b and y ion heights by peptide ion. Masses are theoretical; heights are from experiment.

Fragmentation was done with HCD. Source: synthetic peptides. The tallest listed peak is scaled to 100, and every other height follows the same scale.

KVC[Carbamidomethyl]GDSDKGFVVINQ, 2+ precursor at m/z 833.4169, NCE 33
147.076 / 78% y1; 228.171 / 19% b2; 261.119 / 100% y2; 374.203 / 19% y3; 388.201 / 12% b3; 445.223 / 2% b4; 473.272 / 4% y4; 474.216 / 7% b9 2+
547.750 / 31% b10 2+; 560.250 / 19% b5; 597.285 / 57% b11 2+; 639.820 / 19% y12 2+; 646.819 / 42% b12 2+; 703.361 / 15% b13 2+; 760.382 / 11% b14 2+; 762.309 / 40% b7
890.404 / 21% b8; 947.425 / 7% b9; 1094.494 / 19% b10; 1193.562 / 26% b11; 1292.630 / 20% b12; 1405.714 / 9% b13; 1438.663 / 4% y13

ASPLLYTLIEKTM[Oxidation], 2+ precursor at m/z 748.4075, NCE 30
159.076 / 7% b2; 166.053 / 20% y1; 256.129 / 16% b3; 267.101 / 24% y2; 369.213 / 54% b4; 395.196 / 52% y3; 482.297 / 42% b5; 524.238 / 58% y4
637.323 / 55% y5; 645.361 / 10% b6; 669.373 / 62% y11 2+; 746.408 / 10% b7; 750.407 / 49% y6; 851.454 / 70% y7; 859.492 / 8% b8; 1014.518 / 100% y8
1127.602 / 41% y9; 1240.686 / 7% y10

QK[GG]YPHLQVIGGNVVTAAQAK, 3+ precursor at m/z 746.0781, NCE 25
147.113 / 7% y1; 218.150 / 9% y2; 371.204 / 12% b2; 417.246 / 10% y4; 505.264 / 24% b7 2+; 534.267 / 8% b3; 554.799 / 43% b8 2+; 589.330 / 63% y6
611.341 / 21% b9 2+; 668.362 / 11% b11 2+; 688.399 / 84% y7; 725.383 / 13% b12 2+; 774.918 / 17% b13 2+; 787.467 / 18% y8; 824.452 / 9% b14 2+; 851.984 / 21% y17 2+
901.510 / 11% y9; 933.515 / 20% y18 2+; 958.532 / 23% y10; 1015.553 / 100% y11; 1128.637 / 43% y12; 1227.706 / 16% y13